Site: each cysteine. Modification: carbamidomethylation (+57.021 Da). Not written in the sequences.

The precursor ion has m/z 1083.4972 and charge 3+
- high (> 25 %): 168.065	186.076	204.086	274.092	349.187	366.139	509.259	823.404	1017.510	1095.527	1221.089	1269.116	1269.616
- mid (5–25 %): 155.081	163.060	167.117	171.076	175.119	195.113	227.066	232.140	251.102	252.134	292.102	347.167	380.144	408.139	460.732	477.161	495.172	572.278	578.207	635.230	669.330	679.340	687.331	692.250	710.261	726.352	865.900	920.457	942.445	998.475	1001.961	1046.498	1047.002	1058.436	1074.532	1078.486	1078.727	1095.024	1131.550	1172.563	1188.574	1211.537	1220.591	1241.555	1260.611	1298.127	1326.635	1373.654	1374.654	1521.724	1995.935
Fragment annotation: nothing assigned
Possible peptides: no reliable match

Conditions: Digestion protease: trypsin. Fragmentation technique: HCD.